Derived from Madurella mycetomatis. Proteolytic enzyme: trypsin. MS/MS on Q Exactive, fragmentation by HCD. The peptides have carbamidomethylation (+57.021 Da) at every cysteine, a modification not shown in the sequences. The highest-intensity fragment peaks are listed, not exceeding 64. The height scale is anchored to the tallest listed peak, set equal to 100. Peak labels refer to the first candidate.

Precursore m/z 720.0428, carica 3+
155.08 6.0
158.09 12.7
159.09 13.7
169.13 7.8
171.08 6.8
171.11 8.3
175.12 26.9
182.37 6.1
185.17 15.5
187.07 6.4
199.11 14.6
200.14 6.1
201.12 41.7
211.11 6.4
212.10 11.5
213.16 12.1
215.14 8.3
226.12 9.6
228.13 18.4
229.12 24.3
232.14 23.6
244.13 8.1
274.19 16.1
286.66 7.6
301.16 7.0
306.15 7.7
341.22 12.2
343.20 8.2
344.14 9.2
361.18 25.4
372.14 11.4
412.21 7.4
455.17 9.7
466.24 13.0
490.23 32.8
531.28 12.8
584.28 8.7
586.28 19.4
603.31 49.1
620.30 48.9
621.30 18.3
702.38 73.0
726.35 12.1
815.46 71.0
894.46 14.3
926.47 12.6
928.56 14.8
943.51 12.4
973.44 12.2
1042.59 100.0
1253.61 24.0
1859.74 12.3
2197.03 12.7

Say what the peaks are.
y1+ +R 175.12
y2+ +G 232.14
y3+ +E 361.18
y4+ +E 490.23
y5+ +L 603.31
y6+ +V 702.38
y7+ +L 815.46
y8+ +L 928.56
y10+ +GG 1042.59
b2+ +DK 244.13
b3+ +V 343.20
b5+ +ST 531.28
y1-NH3+ 158.09
y5-NH3+ 586.28
b2-H2O+ 226.12
int PG 155.08
int IG 171.11
int LV-CO 185.17
int EG 187.07
int TP 199.11
int PGG 212.10
int LV 213.16
int TI 215.14
int IGG 228.13
int IGGL 341.22
int PGGC 372.14

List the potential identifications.
DKVSTPGGCTIGGLLVLEEGR
Estimated confidence: 99%
Also possible: n/a